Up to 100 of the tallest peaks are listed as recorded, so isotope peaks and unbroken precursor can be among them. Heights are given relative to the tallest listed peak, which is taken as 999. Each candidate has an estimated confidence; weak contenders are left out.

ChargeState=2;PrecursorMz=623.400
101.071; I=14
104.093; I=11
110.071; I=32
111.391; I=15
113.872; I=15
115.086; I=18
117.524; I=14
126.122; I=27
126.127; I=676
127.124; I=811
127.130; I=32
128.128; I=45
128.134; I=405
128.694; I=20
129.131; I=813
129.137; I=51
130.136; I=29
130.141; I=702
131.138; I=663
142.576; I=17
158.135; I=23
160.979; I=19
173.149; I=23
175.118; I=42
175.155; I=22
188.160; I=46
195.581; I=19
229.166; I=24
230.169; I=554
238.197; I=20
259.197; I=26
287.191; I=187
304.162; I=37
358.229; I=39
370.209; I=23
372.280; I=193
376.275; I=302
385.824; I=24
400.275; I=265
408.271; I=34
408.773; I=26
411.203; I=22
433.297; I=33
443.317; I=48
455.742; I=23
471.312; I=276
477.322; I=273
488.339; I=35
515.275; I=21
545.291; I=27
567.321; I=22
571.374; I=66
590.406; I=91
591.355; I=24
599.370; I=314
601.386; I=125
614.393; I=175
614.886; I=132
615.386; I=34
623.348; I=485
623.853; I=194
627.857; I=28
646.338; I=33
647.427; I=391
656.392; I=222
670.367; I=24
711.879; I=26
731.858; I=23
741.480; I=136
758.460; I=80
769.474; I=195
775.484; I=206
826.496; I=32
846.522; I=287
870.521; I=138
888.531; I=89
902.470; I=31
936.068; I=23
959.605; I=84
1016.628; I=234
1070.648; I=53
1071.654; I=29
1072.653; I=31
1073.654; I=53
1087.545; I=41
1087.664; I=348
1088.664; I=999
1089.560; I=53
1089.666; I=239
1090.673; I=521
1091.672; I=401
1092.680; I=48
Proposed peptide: [+229.1629]-GLAQGITK[+229.1629]
Confidence: near certain, 99%
Mods: a TMT 6/10/11-plex tag on the N-terminus and a TMT 6/10/11-plex tag on K8 | Formula: C50[13C]8H102N12[15N]2O15 | Protein: Glutathione synthetase (GSS, A0ABI8A7W8) | Protein's organism: Felis catus | Neutral mass: 1244.785 Da | Residues whose order the peaks leave open: none
Marked peaks:
129.13	reporter
127.12	reporter
130.14	reporter
126.13	reporter
131.14	reporter
230.17	cleaved tag
128.13	reporter
647.43	y4
599.37	b4
376.28	y1
846.52	y6
471.31	b3
477.32	y2
400.28	b2
656.39	b5
775.48	y5
769.47	b6
372.28	a2
287.19	b1
614.39	parent-H2O++
870.52	b7
741.48	a6
614.89	parent-NH3++
590.41	y3
959.61	y7
758.46	y5-NH3
571.37	a4
129.14	reporter
443.32	a3
128.13	reporter
615.39	parent-NH3++ isotope
127.13	reporter
130.14	reporter
126.12	reporter
259.20	a1
370.21	internal LAQG
101.07	immonium Q

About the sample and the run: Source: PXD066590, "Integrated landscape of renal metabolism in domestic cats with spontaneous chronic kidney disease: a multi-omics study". The sample derives from Felis catus. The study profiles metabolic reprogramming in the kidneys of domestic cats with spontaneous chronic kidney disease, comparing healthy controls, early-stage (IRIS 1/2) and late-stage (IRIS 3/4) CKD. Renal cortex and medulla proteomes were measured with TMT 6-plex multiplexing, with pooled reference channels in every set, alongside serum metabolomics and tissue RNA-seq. The sample: material: kidney cortex. Proteins were digested with trypsin. The experiment used Orbitrap Fusion Lumos as its mass spectrometer.